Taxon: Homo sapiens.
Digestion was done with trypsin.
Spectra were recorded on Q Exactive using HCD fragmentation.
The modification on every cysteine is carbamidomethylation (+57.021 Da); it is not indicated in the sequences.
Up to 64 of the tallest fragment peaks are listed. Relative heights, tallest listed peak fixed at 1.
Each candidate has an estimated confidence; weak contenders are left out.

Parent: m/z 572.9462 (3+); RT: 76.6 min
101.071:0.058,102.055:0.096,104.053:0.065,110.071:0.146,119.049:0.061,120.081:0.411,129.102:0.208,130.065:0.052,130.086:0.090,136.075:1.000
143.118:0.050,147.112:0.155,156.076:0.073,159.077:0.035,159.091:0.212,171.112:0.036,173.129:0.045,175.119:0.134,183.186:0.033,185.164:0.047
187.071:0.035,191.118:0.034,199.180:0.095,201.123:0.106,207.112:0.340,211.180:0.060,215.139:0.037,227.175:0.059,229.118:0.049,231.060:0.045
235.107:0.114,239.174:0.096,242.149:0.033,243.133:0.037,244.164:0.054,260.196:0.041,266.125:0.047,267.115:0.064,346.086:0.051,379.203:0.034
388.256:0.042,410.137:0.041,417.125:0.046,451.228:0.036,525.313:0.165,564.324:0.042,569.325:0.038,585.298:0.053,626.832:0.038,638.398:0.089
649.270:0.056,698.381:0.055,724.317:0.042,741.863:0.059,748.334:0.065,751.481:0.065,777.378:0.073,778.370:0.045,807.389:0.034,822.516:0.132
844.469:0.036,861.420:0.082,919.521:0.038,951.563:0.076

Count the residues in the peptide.
It has 14 residues.

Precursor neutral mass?
By the relation M = (m/z − 1.00728) × 3, M is 1715.817 Da.

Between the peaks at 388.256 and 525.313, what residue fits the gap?
The step is 137.057; histidine (H) has residue mass 137.059 and matches it.

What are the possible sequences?
YADDDWEALIHQLK
Posterior probability: 0.99
Next best: none close

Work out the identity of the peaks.
* 101.071 = imm. Q
* 102.055 = imm. E
* 110.071 = imm. H
* 129.102 = y1-H2O
* 130.086 = y1-NH3
* 136.075 = imm. Y
* 147.112 = y1
* 159.077 = int AD-CO
* 159.091 = imm. W
* 187.071 = int AD
* 199.180 = int LI-CO
* 207.112 = a2
* 227.175 = int LI
* 231.060 = int DD
* 235.107 = b2
* 242.149 = int QL
* 260.196 = y2
* 266.125 = int HQ
* 346.086 = int DDD
* 388.256 = y3
* 417.125 = int ADDD
* 525.313 = y4
* 569.325 = y9^2
* 626.832 = y10^2
* 638.398 = y5
* 741.863 = y12^2
* 751.481 = y6
* 777.378 = y13^2
* 822.516 = y7
* 951.563 = y8

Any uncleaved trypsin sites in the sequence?
Count: 0.

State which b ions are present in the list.
b2.

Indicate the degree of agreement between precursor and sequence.
The calculated m/z equals 572.9458; accordingly, the error equals +0.7 ppm.

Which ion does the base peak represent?
The peak at m/z 136.075 is the ion imm. Y, which here means the immonium ion of tyrosine.